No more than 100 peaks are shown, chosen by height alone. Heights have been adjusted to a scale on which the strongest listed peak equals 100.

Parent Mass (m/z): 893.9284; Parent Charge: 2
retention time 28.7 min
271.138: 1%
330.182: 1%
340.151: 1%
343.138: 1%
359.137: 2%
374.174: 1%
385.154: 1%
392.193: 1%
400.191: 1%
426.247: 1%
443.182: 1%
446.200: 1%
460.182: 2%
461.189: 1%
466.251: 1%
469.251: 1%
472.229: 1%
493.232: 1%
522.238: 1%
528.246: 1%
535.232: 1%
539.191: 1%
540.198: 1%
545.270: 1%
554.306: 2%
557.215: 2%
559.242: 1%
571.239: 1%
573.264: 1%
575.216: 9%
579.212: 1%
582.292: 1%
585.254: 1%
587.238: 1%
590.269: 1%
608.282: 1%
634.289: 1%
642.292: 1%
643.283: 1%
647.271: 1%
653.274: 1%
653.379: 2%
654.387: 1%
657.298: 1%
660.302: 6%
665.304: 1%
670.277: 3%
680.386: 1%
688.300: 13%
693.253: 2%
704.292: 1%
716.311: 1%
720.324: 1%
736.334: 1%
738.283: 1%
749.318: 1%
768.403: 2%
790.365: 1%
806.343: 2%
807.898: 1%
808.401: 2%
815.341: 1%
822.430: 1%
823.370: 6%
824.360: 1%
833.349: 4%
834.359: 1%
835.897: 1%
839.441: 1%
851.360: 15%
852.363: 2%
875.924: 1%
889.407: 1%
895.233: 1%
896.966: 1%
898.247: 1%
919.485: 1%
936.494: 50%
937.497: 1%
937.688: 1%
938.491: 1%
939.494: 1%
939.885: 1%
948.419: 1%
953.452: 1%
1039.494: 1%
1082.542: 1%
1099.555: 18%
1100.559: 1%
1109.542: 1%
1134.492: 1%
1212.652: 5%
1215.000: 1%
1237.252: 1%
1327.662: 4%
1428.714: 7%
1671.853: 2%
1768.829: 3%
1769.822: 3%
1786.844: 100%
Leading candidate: N(deam)GWTDLYPADVQAHAK
Confidence: strong, 90%
Chemical formula: C80H115N21O26
Calculated mass: 1785.8322 Da
Intensity explained: 83%
Cleavages seen: 11 of 15
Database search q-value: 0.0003
Precursor neutral mass: 1785.842 Da
Identified fragments:
ion	m/z
y4	426.247
y5	554.306
y6	653.379
y7	768.403
y8	839.441
y9	936.494
y10	1099.555
y11	1212.652
y12	1327.662
y13	1428.714
y14^2	807.898
b3	359.137
b4	460.182
b5	575.216
b6	688.300
b7	851.360
b8	948.419
b10	1134.492
y10-17	1082.542
b6-18	670.277
b7-18	833.349
a6	660.302
a7	823.370
precursor	1786.844
internal TDLY	493.232
internal PADVQA	582.292
b4 M+1	461.189
y6 M+1	654.387
b7-18 M+1	834.359
b7 M+1	852.363
y9 M+1	937.497
y10 M+1	1100.559

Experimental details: Organism: Phytophthora nicotianae. Sample details: material: zoospore flagella membrane fraction; time: zoospore stage; medium: V8 liquid medium, then 2% water agar for 7 days, zoospores released in water; extract: membrane-enriched (Mem-PER), SDS-PAGE gel band in-gel tryptic digest. Proteins were subjected to digestion with trypsin. The instrument used was timsTOF Pro.